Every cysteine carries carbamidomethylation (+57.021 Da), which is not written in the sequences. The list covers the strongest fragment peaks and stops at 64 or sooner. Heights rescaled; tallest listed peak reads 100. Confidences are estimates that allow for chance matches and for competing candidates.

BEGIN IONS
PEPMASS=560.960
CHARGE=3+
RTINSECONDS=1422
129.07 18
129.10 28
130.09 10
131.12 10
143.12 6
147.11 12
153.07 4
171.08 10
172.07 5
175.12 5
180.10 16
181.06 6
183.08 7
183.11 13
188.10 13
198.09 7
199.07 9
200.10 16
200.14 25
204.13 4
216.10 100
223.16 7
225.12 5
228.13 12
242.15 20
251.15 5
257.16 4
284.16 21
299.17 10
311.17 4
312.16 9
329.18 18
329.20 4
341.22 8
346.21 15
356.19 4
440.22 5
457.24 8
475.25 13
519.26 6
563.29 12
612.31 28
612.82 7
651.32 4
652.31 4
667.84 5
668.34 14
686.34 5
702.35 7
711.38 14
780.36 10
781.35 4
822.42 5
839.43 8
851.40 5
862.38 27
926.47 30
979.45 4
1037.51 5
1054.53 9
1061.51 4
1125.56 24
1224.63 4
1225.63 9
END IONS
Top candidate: TNIQVAQSQVHEAQK - very strong
PTMs: none; Molecular formula: C70H117N23O25; Calculated monoisotopic mass: 1679.8591 Da; Share of listed intensity explained: 69%; Backbone bonds with an ion: 12 of 14; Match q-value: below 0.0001; Source protein: Direct IAP-binding protein with low pI (LOC127362696, A0A8C4DRK7); Position in protein: 183-197; Species: Dicentrarchus labrax; Observed mass: 1679.858 Da; Order not fixed by the main ion series: T1-N2, A13-Q14
Labelled peaks:
216.10  b2
926.47  y8
612.31  y5
129.10  y1-H2O
200.14  internal NI-CO
1125.56  y10
242.15  internal IQ
329.18  b3
200.10  internal AQ
346.21  y3
711.38  y6
668.34  b12++
188.10  a2
475.25  y4
228.13  internal NI
563.29  y10++
147.11  y1
130.09  y1-NH3
299.17  internal QVA
312.16  b3-NH3
199.07  b2-NH3
1054.53  y9
341.22  internal IQV
457.24  b4
839.43  y7
612.82  y11++
198.09  b2-H2O
519.26  y9-NH3++
822.42  y7-NH3
667.84  y12-H2O++
1037.51  y9-NH3
440.22  b4-NH3
1224.63  y11
311.17  b3-H2O
257.16  y2-H2O
356.19  y6++

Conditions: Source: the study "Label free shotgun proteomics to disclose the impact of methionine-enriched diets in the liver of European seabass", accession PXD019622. The sample was prepared from Dicentrarchus labrax. The sample: material: liver; time: 85 days of feeding. The digesting enzyme was trypsin. Spectra from Q Exactive.